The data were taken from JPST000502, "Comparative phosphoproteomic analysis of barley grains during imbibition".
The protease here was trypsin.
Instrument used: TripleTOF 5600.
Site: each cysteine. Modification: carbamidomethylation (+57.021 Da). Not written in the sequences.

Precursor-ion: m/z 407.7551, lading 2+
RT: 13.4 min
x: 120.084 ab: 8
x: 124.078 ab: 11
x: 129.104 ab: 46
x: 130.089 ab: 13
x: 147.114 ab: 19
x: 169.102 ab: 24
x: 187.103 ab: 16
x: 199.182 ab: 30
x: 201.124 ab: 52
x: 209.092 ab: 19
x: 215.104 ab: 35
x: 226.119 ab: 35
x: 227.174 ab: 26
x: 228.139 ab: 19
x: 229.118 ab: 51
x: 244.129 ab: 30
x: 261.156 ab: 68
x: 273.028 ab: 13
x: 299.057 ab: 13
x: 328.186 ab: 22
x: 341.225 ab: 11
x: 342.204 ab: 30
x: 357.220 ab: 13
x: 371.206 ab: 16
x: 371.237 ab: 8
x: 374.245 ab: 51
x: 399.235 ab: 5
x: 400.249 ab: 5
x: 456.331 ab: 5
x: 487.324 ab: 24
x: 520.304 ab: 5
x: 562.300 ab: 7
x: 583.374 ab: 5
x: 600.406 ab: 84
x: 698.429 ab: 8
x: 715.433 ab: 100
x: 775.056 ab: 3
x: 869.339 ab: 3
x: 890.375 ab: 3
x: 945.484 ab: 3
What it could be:
1) VDLLINK | 0.95
Elemental formula: C37H67N9O11; Share of listed intensity explained: 74%
Explained peaks: 129.104 = y1-H2O; 147.114 = y1; 199.182 = internal LL-CO; 201.124 = internal DL-CO; 215.104 = b2; 227.174 = internal LL; 229.118 = internal DL; 244.129 = y2-NH3; 261.156 = y2; 328.186 = b3; 342.204 = internal DLL; 357.220 = y3-NH3; 374.245 = y3; 399.235 = precursor-NH3(2+); 487.324 = y4; 583.374 = y5-NH3; 600.406 = y5; 715.433 = y6